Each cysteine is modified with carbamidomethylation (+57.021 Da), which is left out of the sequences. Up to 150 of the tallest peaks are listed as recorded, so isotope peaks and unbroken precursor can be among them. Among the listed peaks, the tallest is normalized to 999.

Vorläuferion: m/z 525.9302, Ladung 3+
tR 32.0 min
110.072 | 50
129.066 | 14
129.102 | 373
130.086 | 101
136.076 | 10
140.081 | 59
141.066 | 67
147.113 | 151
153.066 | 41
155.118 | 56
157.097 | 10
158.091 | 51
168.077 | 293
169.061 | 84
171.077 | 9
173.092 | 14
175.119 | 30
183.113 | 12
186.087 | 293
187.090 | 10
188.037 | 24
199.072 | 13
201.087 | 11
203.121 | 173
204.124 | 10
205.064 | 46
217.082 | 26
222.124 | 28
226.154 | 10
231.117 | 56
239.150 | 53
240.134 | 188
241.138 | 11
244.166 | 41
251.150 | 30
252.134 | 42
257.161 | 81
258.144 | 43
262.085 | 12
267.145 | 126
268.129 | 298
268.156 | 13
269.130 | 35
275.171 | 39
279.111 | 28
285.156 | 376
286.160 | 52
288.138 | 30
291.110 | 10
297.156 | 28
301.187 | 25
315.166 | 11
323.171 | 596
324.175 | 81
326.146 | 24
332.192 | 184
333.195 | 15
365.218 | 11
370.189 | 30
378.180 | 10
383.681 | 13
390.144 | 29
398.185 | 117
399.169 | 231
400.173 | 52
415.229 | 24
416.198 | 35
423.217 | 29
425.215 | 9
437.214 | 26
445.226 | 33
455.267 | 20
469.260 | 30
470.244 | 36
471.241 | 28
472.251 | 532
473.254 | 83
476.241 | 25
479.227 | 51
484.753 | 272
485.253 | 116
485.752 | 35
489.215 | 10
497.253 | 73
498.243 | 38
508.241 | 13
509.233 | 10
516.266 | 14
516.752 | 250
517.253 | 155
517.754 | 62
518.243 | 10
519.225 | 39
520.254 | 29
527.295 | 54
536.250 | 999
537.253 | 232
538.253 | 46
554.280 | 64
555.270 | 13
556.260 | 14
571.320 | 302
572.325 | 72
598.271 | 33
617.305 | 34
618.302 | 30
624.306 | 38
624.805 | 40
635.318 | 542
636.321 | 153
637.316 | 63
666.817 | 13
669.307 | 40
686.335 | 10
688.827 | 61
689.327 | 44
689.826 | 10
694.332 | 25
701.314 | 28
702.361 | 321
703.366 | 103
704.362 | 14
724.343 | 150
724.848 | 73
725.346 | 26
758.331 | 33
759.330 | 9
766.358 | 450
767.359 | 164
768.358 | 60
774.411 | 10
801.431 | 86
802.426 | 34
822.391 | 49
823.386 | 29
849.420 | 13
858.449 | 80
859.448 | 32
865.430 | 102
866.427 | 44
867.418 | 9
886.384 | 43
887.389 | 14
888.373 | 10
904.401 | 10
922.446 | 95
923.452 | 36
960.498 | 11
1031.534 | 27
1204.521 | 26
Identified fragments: y1-H2O 129.102; y1-NH3 130.086; imm. Y 136.076; y1 147.113; b2-NH3 183.113; y2-H2O 226.154; y2 244.166; y3 301.187; y5 455.267; y10++ 516.266; precursor-NH3+++ 520.254; y12++ 624.306; y12++ M+1 624.805; b13++ 666.817; y13++ 688.827; y13++ M+1 689.327; y13++ M+2 689.826; y14++ 724.343; y14++ M+1 724.848; y14++ M+2 725.346; y9 960.498; y10 1031.534
Putative peptide: KAESEAGERYPGGPK
How sure: 0.90
Modifications: none
Elemental formula: C67H106N20O24
Theoretical neutral mass: 1574.7689 Da
Precursor error: -0.1 ppm
Explained intensity: 10%
Cleavages seen: 9 of 14
Organism: Mus musculus

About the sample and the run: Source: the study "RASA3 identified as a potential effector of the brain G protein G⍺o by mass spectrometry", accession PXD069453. Derived from Mus musculus. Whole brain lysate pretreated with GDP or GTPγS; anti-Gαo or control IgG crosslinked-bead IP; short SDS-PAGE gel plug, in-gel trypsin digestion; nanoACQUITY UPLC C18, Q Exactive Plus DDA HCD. Sample conditions: material: whole brain lysate immunoprecipitate; treatment: control IgG IP; extract: gel plug in-gel tryptic digest. The digesting enzyme was trypsin. Instrument of acquisition: Q Exactive Plus.